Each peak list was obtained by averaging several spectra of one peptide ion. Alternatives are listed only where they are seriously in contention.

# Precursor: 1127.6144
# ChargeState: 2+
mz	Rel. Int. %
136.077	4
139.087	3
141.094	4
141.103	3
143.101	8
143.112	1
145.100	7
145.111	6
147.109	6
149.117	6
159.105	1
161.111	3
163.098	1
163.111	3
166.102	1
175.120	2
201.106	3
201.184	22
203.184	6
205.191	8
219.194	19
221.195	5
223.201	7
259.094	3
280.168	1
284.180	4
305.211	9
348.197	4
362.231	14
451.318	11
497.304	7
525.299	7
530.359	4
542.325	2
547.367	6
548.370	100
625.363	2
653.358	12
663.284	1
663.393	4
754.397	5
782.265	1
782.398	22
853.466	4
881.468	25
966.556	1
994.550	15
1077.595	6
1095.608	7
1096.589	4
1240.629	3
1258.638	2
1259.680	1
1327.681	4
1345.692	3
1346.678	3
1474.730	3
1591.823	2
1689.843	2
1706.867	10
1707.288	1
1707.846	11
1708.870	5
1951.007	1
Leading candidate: [iTRAQ8plex]-GYQEVITYSFVDPK[iTRAQ8plex] [very high]
Mods: an iTRAQ 8-plex tag on the N-terminus and an iTRAQ 8-plex tag on K14
Monoisotopic mass: 2253.2143 Da
Share of listed intensity explained: 67%
Backbone bonds with an ion: 12 of 13
From protein: Phenylalanine--tRNA ligase beta subunit (pheT, P07395)
Organism: Escherichia coli
Residues the ladder does not order: F10-V11
Marked peaks:
y(2)	548.370
b(5)	881.468
b(4)	782.398
b(6)	994.550
b(1)	362.231
b(3)	653.358
y(1)	451.318
b(12) iso1	1707.846
b(12)	1706.867
cleaved tag	305.211
a(2)	497.304
b(7)	1095.608
b(2)	525.299
b(7)-H2O	1077.595
b(12) iso2	1708.870
a(4)	754.397
y(3)	663.393
Imm-Y	136.077
a(5)	853.466
b(9)-H2O	1327.681
y(2)-H2O	530.359
b(10)-H2O	1474.730
b(8)-H2O	1240.629
b(9)	1345.692
b(9) iso1	1346.678
b(8)	1258.638
b(11)	1591.823
a(3)	625.363
b(12)-NH3	1689.843
a(6)	966.556

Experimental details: Sample species: Escherichia coli. The data were collected using HCD fragmentation.